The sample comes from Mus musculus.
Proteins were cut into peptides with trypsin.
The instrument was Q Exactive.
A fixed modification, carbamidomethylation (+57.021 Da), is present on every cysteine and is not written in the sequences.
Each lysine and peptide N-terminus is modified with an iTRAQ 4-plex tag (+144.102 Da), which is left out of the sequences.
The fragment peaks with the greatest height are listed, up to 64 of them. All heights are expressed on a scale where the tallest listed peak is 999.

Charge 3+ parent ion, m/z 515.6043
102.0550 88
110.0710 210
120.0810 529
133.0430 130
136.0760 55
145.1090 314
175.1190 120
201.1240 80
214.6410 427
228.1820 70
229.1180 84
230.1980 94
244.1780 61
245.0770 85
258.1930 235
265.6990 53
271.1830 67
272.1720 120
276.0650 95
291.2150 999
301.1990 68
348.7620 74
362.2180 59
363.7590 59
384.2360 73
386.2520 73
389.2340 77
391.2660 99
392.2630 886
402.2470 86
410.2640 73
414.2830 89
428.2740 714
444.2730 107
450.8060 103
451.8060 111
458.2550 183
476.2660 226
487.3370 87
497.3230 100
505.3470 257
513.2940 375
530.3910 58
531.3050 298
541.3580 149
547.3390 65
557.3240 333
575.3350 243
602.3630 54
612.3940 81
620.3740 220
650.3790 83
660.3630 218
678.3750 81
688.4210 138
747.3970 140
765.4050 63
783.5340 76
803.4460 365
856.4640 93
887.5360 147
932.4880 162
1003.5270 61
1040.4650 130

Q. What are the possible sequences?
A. LWSFSCDLTK, probability 99%

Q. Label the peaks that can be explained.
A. y1 291.2150, y2 392.2630, y3 505.3470, y4 620.3740, b1 258.1930, b2 444.2730, b3 531.3050, b4 678.3750, b5 765.4050, b7 1040.4650, y3-H2O 487.3370, y4-H2O 602.3630, b3-H2O 513.2940, b4-H2O 660.3630, b5-H2O 747.3970, a1 230.1980, a4 650.3790, int(DL-CO) 201.1240, int(DL) 229.1180, int(CD) 276.0650, imm. F 120.0810, imm. C(cam) 133.0430, cleaved tag 145.1090